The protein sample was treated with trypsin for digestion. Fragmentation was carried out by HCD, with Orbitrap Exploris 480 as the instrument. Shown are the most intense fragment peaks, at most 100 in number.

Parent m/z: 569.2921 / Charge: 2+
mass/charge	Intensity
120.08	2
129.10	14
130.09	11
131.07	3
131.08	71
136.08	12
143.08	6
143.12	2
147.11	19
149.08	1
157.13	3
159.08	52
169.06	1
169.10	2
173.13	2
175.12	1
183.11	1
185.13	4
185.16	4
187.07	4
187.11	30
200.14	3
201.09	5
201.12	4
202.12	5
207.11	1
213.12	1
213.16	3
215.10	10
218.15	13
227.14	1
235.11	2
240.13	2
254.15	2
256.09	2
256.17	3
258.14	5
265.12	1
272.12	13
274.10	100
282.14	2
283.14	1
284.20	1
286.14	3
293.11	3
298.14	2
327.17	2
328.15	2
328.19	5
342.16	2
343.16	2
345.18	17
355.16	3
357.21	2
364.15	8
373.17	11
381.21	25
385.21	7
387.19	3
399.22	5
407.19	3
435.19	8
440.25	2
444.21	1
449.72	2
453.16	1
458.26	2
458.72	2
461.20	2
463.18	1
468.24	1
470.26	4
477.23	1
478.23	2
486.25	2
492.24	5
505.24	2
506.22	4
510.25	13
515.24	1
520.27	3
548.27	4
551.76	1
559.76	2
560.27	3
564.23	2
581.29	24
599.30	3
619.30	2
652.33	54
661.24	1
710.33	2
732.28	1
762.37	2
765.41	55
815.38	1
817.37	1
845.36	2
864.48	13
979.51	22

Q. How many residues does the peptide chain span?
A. Number of residues: 11.

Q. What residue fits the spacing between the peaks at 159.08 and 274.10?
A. gap=115.02; residue=aspartate (D); residue mass=115.03

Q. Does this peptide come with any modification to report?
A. Negative.

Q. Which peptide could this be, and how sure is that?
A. SADVLAAEYAK
ID confidence: 99%

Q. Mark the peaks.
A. 129.10 (y1-H2O), 130.09 (y1-NH3), 131.08 (a2), 136.08 (imm Y), 143.08 (int(AA)), 147.11 (y1), 157.13 (int(LA-CO)), 159.08 (b2), 185.13 (int(LA)), 185.16 (int(VL-CO)), 187.07 (int(AD)), 187.11 (int(DV-CO)), 200.14 (y2-H2O), 201.09 (int(AE)), 201.12 (y2-NH3), 207.11 (int(YA-CO)), 213.16 (int(VL)), 215.10 (int(DV)), 218.15 (y2), 235.11 (int(YA)), 256.09 (b3-H2O), 256.17 (int(LAA)), 265.12 (int(EY-CO)), 272.12 (int(AAE)), 274.10 (b3), 282.14 (y5-H2O++), 284.20 (int(VLA)), 286.14 (int(ADV)), 293.11 (int(EY)), 328.19 (int(DVL)), 345.18 (a4), 355.16 (b4-H2O), 364.15 (int(AEY)), 373.17 (b4), 381.21 (y3), 385.21 (int(LAAE)), 399.22 (int(ADVL)), 435.19 (int(AAEY)), 458.26 (a5), 468.24 (b5-H2O), 486.25 (b5), 492.24 (y4-H2O), 510.25 (y4), 581.29 (y5), 652.33 (y6), 765.41 (y7), 864.48 (y8), 979.51 (y9)